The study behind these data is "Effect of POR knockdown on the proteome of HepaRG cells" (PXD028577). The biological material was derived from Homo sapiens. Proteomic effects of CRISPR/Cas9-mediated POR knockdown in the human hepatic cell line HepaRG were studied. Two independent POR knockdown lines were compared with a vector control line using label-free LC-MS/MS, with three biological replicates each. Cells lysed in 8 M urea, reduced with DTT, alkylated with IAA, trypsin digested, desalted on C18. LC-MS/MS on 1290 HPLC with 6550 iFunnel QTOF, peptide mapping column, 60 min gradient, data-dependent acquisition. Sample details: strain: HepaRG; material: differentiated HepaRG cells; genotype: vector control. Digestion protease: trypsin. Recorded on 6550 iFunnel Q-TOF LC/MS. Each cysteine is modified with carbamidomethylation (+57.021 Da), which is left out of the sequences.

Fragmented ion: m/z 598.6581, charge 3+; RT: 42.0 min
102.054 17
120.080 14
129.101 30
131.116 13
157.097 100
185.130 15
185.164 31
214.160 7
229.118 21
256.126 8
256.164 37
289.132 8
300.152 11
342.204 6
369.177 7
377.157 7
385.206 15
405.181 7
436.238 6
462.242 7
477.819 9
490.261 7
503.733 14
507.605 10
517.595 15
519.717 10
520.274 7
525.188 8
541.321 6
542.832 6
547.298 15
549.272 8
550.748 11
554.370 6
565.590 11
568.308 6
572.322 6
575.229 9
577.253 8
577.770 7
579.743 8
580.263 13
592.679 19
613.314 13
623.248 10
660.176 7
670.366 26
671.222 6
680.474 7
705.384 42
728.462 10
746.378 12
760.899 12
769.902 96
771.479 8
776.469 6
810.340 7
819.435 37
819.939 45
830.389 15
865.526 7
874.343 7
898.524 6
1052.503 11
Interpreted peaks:
imm. E 102.054
a(1) 129.101
b(1) 157.097
internal AL 185.130
internal VE 229.118
b(2) 256.164
internal VEA 300.152
b(3) 385.206
y(10)^2 613.314
y(12)^2 705.384
y(6) 728.462
y(13)-H2O^2 760.899
y(13)^2 769.902
y(14)^2 819.435
y(14)^2 iso1 819.939
y(7) 865.526
Rank 1: [+43.0058]-LVEALCAEHQINLIK 35%; else something else 65%
Neutral mass: 1792.952 Da